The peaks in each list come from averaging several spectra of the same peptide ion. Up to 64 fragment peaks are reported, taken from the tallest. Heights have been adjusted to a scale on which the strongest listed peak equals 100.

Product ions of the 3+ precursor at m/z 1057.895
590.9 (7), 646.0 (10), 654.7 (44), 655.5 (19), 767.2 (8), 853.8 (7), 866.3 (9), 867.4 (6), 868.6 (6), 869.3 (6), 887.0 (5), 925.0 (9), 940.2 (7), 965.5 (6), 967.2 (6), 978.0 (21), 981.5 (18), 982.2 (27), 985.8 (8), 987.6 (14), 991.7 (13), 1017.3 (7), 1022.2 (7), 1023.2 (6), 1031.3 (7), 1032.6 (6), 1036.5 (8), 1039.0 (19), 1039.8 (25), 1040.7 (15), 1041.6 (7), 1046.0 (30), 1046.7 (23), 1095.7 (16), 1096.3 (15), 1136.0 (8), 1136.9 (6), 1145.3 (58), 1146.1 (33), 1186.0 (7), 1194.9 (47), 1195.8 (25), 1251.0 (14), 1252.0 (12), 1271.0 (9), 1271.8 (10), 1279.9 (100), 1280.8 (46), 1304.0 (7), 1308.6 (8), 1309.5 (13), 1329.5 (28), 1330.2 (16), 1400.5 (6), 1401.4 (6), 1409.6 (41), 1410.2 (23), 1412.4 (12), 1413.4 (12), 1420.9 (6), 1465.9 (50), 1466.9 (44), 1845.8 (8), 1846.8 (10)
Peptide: QILC[+57.0215]VGLVVLDIINVVDKYPEEDTDRR, 99%
Modifications: carbamidomethylation on C4; Calculated mass: 3170.6645 Da; Share of listed intensity explained: 47%; Cleavages seen: 14 of 26; Protein's organism: Rattus norvegicus; Residues the ladder does not order: Q1-I2, V9-L10, N14-D17, P20-R27
Assigned peaks:
590.9 7 y9++
646.0 10 none
654.7 44 y16+++ or y10++
655.5 19 none
767.2 8 none
853.8 7 y22+++
866.3 9 b16-H2O++ or b8-NH3
867.4 6 none
868.6 6 y14++
869.3 6 none
887.0 5 none
925.0 9 y15++
940.2 7 none
965.5 6 b9-NH3
967.2 6 none
978.0 21 none
981.5 18 y16++
982.2 27 none
985.8 8 none
987.6 14 b18-H2O++
991.7 13 none
1017.3 7 y8
1022.2 7 none
1023.2 6 none
1031.3 7 none
1032.6 6 none
1036.5 8 none
1039.0 19 y17++
1039.8 25 none
1040.7 15 none
1041.6 7 none
1046.0 30 none
1046.7 23 none
1095.7 16 b10 or y18++
1096.3 15 none
1136.0 8 y19-H2O++
1136.9 6 none
1145.3 58 y19++
1146.1 33 none
1186.0 7 none
1194.9 47 y20++
1195.8 25 none
1251.0 14 y21++
1252.0 12 none
1271.0 9 none
1271.8 10 none
1279.9 100 y22++
1280.8 46 none
1304.0 7 none
1308.6 8 y10
1309.5 13 none
1329.5 28 y23++
1330.2 16 none
1400.5 6 none
1401.4 6 none
1409.6 41 y24++
1410.2 23 none
1412.4 12 b25-H2O++
1413.4 12 none
1420.9 6 none
1465.9 50 y25++
1466.9 44 none
1845.8 8 none
1846.8 10 none

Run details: The sample material stems from Rattus norvegicus. For these spectra the fragmentation method was CID. Expect fragment mass errors of up to 0.5 m/z.